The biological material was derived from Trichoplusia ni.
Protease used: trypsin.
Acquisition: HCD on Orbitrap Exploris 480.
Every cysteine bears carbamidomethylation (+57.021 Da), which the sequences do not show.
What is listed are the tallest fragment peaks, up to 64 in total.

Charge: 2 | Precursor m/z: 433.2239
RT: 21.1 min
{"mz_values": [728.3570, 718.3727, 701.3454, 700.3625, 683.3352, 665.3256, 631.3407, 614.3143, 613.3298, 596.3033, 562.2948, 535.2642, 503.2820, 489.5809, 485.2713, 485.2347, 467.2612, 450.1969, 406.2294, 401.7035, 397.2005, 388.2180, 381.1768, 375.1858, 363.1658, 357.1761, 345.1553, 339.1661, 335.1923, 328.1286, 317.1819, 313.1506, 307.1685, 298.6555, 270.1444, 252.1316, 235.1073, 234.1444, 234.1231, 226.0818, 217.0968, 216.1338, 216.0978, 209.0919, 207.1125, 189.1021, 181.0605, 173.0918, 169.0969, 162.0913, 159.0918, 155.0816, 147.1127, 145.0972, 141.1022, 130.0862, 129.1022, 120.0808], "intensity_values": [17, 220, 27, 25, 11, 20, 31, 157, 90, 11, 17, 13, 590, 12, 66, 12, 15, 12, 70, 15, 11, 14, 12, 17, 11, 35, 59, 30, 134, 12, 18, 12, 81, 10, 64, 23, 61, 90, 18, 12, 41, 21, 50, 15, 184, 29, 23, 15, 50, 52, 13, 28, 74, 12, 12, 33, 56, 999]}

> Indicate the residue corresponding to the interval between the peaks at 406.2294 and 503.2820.
Subtraction gives 97.0526, which matches the residue mass of proline (P) (97.0528).

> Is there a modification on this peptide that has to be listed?
The answer is no.

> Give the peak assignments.
| m/z | ion |
|---|---|
| 120.0808 | imm(F) |
| 503.2820 | y5 |
| 718.3727 | y7 |
| 207.1125 | a2 |
| 614.3143 | y6-NH3 |
| 335.1923 | y3 |
| 613.3298 | y6-H2O |
| 234.1444 | y2 |
| 307.1685 | y6-H2O(2+) |
| 147.1127 | y1 |
| 406.2294 | y4 |
| 485.2713 | y5-H2O |
| 270.1444 | int. PAT |
| 235.1073 | b2 |
| 345.1553 | b3-H2O |
| 129.1022 | y1-H2O |
| 216.0978 | int. SQ |
| 169.0969 | int. PA |
| 217.0968 | b2-H2O |
| 357.1761 | int. PATS |
| 130.0862 | y1-NH3 |
| 631.3407 | y6 |
| 155.0816 | int. AT-H2O |
| 701.3454 | y7-NH3 |
| 700.3625 | y7-H2O |
| 216.1338 | y2-H2O |
| 317.1819 | y3-H2O |
| 173.0918 | int. AT |
| 388.2180 | y4-H2O |
| 141.1022 | int. PA-CO |
| 313.1506 | int. SQP |
| 145.0972 | int. AT-CO |
| 363.1658 | b3 |

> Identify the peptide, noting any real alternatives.
FSQPATSK (confidence 0.99)

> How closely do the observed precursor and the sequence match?
The expected m/z is 433.2243, making the error -1.0 ppm.

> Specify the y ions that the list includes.
y1, y2, y3, y4, y5, y6 and y7.

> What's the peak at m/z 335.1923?
m/z 335.1923 corresponds to y3, i.e. the last 3 residues (TSK), charge 1+.

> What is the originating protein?
BRCA2-interacting transcriptional repressor EMSY (LOC113493186, A0A7E5VEX5), residues 229 to 236.